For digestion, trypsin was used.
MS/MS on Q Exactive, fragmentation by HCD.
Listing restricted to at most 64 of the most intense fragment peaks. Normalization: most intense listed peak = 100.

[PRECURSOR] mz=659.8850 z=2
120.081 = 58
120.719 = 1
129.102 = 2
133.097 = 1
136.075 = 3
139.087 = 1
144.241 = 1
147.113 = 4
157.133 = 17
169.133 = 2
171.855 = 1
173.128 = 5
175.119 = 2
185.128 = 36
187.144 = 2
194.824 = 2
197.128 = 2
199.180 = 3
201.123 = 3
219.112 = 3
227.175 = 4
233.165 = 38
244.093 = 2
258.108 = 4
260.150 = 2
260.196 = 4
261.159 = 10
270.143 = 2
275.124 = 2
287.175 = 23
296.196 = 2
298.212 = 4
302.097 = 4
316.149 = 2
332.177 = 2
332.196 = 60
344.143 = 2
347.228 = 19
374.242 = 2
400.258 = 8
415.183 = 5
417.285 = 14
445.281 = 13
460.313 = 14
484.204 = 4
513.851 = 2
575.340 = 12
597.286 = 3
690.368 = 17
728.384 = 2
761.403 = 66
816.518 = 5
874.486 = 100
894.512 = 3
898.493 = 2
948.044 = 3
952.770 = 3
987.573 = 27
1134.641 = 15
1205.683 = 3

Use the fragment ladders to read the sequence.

The precursor's neutral mass is 1317.755 Da, given m/z 659.8850 and charge 2+.

y ladder (C-terminus first), start = water + proton (19.018):
y1 147.113: +128.095 = K
y2 260.196: +113.083 = L/I
y3 347.228: +87.032 = S
y4 460.313: +113.085 = L/I
y5 575.340: +115.027 = D
y6 690.368: +115.028 = D
y7 761.403: +71.035 = A
y8 874.486: +113.083 = L/I
y9 987.573: +113.087 = L/I
y10 1134.641: +147.068 = F
y11 1205.683: +71.042 = A
Delta (MH+ - last y): 113.08 = L/I

The b series goes from the N-terminus, and its starting value is a proton (1.007):
b2 185.128: +184.121 = possibly A + L/I (order not shown)
b3 332.196: +147.068 = F
b4 445.281: +113.085 = L/I

This spectrum was matched to LAFILADDLSLK, which has a computed mass of 1317.754 Da. The ladders do not distinguish L from I.

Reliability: 99%
Fragment ions: 120.081 (Imm-F) | 129.102 (y1-H2O) | 147.113 (y1) | 157.133 (a2) | 173.128 (int(LS-CO)) | 185.128 (b2) | 199.180 (int(IL-CO)) | 201.123 (int(LS)) | 219.112 (int(AF)) | 227.175 (int(IL)) | 233.165 (int(FI-CO)) | 260.196 (y2) | 261.159 (int(FI)) | 298.212 (int(ILA)) | 302.097 (int(ADD)) | 316.149 (int(DLS)) | 332.196 (b3) | 344.143 (int(DDL)) | 347.228 (y3) | 374.242 (int(FIL)) | 415.183 (int(LADD)) | 417.285 (a4) | 445.281 (b4) | 460.313 (y4) | 575.340 (y5) | 690.368 (y6) | 761.403 (y7) | 874.486 (y8) | 987.573 (y9) | 1134.641 (y10) | 1205.683 (y11)